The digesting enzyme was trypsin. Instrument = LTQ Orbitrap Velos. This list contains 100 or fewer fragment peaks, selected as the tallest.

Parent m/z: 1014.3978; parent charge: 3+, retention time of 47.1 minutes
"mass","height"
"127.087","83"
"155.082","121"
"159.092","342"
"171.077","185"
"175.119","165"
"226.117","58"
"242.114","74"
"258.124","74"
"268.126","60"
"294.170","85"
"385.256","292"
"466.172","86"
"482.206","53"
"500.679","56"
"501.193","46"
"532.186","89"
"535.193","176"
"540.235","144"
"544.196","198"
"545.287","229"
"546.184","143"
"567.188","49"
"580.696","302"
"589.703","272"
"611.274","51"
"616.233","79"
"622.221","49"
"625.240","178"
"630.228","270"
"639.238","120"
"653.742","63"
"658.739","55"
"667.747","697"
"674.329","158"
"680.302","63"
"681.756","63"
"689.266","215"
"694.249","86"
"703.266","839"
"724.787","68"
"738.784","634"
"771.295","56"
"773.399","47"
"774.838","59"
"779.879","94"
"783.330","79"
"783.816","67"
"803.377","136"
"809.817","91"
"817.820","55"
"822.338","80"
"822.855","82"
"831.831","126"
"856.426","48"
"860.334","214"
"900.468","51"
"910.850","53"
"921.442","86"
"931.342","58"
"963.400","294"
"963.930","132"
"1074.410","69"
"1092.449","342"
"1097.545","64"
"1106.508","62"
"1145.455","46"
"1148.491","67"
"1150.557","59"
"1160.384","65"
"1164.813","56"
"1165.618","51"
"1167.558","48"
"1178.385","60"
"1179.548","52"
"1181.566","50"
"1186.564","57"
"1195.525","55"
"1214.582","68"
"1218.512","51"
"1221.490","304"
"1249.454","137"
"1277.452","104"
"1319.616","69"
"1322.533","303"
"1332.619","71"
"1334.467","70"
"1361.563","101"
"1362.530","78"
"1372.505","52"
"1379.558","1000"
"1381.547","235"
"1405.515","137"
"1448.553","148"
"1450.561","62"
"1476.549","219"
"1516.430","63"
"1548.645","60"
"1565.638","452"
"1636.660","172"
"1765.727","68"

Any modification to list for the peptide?
Yes, it is modified: carbamidomethylation on C6, carbamidomethylation on C7, carbamidomethylation on C8, carbamidomethylation on C19 and carbamidomethylation on C22.

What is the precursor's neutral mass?
It is 3040.172 Da, since (m/z − 1.00728) × 3 gives that value.

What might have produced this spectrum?
HRMDAC[+57.0215]C[+57.0215]C[+57.0215]SVGAAWGTEEC[+57.0215]EEC[+57.0215]PLR
Est. probability: 0.99
Other possibilities: -

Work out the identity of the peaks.
159.09 is immonium W | 175.12 is y1 | 258.12 is internal-AW | 294.17 is b2 | 385.26 is y3 | 466.17 is b7++ | 482.21 is y7++ | 540.24 is b4 | 545.29 is y4 | 546.18 is b8++ | 580.70 is b9-H2O++ | 589.70 is b9++ | 611.27 is b5 | 630.23 is b10-H2O++ | 639.24 is b10++ | 658.74 is b11-H2O++ | 667.75 is b11++ | 674.33 is y5 | 694.25 is b12-H2O++ | 703.27 is b12++ | 738.78 is b13++ | 771.30 is b6 | 783.33 is y12++ | 803.38 is y6 | 831.83 is b14++ | 860.33 is b15++ | 910.85 is b16++ | 931.34 is b7 | 963.40 is y7 | 1092.45 is y8 | 1160.38 is b9-H2O | 1178.39 is b9 | 1221.49 is y9 | 1277.45 is b10 | 1322.53 is y10 | 1334.47 is b11 | 1361.56 is y11-H2O | 1362.53 is y11-NH3 | 1379.56 is y11 | 1405.52 is b12 | 1476.55 is b13 | 1565.64 is y12 | 1636.66 is y13

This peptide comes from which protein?
Fibrillin-1 (Fbn1, Q61554), residues 977 to 1001.

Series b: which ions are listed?
b2, b4, b5, b6, b7, b8, b9, b10, b11, b12, b13, b14, b15 and b16.

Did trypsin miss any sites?
1 in total, after R2.

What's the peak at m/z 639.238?
m/z 639.238 = b10++; the first 10 residues (HRMDACCCSV), charge 2+.